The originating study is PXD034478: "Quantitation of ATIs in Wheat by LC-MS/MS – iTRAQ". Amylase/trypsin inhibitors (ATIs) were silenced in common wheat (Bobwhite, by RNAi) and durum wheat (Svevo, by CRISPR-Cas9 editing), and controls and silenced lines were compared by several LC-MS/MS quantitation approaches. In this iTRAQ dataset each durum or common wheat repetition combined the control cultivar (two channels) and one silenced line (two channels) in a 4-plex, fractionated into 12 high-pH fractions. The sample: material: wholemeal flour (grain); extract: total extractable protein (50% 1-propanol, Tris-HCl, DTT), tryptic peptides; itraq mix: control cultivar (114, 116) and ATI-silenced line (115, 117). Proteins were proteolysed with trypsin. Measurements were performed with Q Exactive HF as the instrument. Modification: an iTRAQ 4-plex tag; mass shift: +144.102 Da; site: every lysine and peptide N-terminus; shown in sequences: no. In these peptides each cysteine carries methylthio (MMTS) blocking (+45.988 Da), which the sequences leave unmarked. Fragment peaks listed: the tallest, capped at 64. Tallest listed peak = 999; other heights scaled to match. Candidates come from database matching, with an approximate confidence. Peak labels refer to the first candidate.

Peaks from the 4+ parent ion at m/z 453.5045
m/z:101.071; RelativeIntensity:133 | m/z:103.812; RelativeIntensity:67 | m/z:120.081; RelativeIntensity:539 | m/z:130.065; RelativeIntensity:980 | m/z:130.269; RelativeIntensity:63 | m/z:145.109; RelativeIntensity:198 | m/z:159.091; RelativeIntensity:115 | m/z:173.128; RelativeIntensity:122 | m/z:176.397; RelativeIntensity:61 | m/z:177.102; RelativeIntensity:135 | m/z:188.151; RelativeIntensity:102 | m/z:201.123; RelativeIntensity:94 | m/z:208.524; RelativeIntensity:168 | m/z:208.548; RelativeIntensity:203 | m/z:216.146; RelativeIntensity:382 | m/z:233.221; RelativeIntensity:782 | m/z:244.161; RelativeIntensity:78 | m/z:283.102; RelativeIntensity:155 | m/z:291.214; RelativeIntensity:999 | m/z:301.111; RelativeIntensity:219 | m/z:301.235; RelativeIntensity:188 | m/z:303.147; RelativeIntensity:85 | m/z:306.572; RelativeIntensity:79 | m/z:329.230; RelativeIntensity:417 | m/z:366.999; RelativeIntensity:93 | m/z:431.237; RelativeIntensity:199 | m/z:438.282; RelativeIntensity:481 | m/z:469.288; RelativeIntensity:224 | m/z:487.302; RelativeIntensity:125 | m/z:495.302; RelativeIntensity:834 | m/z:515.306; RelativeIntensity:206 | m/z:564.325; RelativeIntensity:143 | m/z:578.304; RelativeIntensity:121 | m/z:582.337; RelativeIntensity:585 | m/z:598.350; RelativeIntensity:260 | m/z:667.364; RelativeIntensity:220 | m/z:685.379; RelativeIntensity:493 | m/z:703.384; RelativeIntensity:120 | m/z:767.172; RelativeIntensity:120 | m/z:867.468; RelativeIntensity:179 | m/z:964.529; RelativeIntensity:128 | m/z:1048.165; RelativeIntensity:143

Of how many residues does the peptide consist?
Residue count: 14.

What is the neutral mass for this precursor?
1809.989 Da, from (m/z − 1.00728) × 4.

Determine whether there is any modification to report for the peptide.
No, none to report.

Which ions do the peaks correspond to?
101.071 [Q immonium]; 120.081 [F immonium]; 145.109 [whole tag]; 159.091 [W immonium]; 173.128 [internal-SI-CO]; 188.151 [a1]; 201.123 [internal-SI]; 216.146 [b1]; 291.214 [y1]; 301.111 [internal-QGD]; 301.235 [a2]; 329.230 [b2]; 438.282 [y2]; 495.302 [y3]; 515.306 [b3]; 564.325 [y4-H2O]; 582.337 [y4]; 598.350 [b4-H2O]; 685.379 [b5-H2O]; 703.384 [b5]; 867.468 [y7]

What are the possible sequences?
AIWTSIQGDLSGFK [confident]

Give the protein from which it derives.
Grain softness protein (Gsp1A, A8QRB1, Triticum turgidum), residues 113 to 126 (other genes whose proteins hold it: 11).

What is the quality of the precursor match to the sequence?
The error is +1.1 ppm relative to the theoretical m/z of 453.5040.

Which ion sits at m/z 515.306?
m/z 515.306, ion b3, the first 3 residues (AIW), charge 1+.